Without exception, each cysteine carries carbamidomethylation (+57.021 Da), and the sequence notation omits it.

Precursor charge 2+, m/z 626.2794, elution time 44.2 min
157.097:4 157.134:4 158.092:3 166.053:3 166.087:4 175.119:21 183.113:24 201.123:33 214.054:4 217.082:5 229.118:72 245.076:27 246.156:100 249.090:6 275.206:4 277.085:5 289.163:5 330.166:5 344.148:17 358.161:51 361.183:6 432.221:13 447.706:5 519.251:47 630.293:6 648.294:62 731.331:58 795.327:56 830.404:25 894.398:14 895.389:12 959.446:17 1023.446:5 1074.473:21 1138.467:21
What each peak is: y1 = 175.12; y2 = 246.16; y3 = 361.18; y4 = 432.22; y5 = 519.25; y6 = 648.29; y7 = 795.33; y8 = 894.40; y8(2+) = 447.71; y9 = 1023.45; y10 = 1138.47; b2 = 229.12; b3 = 358.16; y1-NH3 = 158.09; y7-CH4SO = 731.33; y8-CH4SO = 830.40; y9-CH4SO = 959.45; y10-CH4SO = 1074.47; a2 = 201.12; a3 = 330.17; int. ES = 217.08; int. DE = 245.08; int. M(ox)E-CO = 249.09; int. M(ox)E = 277.09; int. DEV = 344.15
Best candidate: IDEVM(ox)ESADAR
Confidence in the match: confident
Other candidates: n/a
Modifications: oxidation on M5
Chemical formula: C49H82N14O22S
Theoretical neutral mass: 1250.5449 Da
Cleavages seen: 10 of 10
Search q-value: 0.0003
Residues the ladder does not order: none

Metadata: Sample conditions: organism: Trichodesmium; material: colonies of mixed morphology; setting: open ocean surface, subtropical Atlantic; extract: SDS protein extract, tryptic digest. Digestion of the proteins employed trypsin. Instrument: Q Exactive HF.